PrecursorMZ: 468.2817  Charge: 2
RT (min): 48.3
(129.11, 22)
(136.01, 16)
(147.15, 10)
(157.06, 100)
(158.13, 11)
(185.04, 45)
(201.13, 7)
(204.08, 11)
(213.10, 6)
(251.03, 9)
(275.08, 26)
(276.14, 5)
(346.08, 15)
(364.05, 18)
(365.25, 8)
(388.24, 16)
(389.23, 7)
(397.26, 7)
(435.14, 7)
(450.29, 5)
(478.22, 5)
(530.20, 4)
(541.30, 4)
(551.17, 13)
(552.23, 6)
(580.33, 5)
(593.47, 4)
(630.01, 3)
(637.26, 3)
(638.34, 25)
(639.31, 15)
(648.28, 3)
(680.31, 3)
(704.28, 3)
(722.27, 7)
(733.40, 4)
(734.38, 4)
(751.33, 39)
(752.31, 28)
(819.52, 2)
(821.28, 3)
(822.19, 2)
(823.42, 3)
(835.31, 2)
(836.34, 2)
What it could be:
* AILSYIAGK | more likely than not
* AILSYLAGK | less likely
Precursor neutral mass: 934.549 Da
Labelled peaks, assuming the first:
  147.15 y1
  204.08 y2
  275.08 y3
  388.24 y4
  551.17 y5
  638.34 y6
  751.33 y7
  185.04 b2
  129.11 y1-H2O
  733.40 y7-H2O
  530.20 b5-H2O
  157.06 a2
  136.01 imm. Y
  552.23 y5 M+1

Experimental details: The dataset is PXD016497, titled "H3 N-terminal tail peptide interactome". Organism: Xenopus laevis. Conditions of this sample: material: egg extract; extract: biotinylated H3.3 N-terminal tail peptide pull-down, streptavidin beads. Proteins were subjected to digestion with trypsin. Spectra were acquired by HCD fragmentation; the instrument was Orbitrap Fusion. Fragment m/z values are accurate only to about 0.5.